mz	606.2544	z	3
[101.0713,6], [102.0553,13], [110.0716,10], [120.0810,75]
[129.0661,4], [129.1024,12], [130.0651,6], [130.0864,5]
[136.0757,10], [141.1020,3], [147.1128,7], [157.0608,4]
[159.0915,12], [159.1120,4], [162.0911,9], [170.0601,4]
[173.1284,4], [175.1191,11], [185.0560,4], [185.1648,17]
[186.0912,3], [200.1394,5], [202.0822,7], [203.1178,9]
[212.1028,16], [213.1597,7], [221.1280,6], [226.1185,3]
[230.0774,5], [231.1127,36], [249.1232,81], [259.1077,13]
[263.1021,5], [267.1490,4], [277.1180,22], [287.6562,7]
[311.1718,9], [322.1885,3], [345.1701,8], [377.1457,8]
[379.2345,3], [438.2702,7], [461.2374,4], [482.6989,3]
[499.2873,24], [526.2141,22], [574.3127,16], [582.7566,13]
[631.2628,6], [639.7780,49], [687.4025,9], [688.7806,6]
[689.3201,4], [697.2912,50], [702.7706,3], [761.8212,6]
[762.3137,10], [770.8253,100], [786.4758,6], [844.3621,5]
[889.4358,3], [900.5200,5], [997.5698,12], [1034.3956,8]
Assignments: y1 +R at 175.1191, y4++ +NRE at 287.6562, y5++ +D at 345.1701, y7++ +C[Carbamidomethyl]D at 482.6989, y8++ +S at 526.2141, y9++ +I at 582.7566, y10++ +N at 639.7780, y11++ +D at 697.2912, y12++ +F at 770.8253, y13++ +F at 844.3621, b2 +[Acetyl]-SF at 277.1180, y8-NH3 at 1034.3956, y10-NH3++ at 631.2628, y11-NH3++ at 688.7806, y12-H2O++ at 761.8212, y12-NH3++ at 762.3137, b2-H2O at 259.1077, a1 at 102.0553, a2 at 249.1232, int. DN-CO at 202.0822, int. DN at 230.0774, int. FD at 263.1021, int. FDN at 377.1457, immonium F at 120.0810
Possible peptides:
- [Acetyl]-SFFDNISC[Carbamidomethyl]DDNRER 0.90
Modified residues: acetylation on the N-terminus and carbamidomethylation on C8 | Monoisotopic mass: 1815.7482 Da | Bonds covered: 10 of 13 | Source protein: Protein LSM14 homolog A (LSM14A, Q8ND56) | Location: 368-381 | Measured neutral mass: 1815.741 Da | Residues whose order the peaks leave open: C8-D9, N11-E13

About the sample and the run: The sample analysed here came from Homo sapiens. Digestion was done with trypsin. Dissociation method: HCD.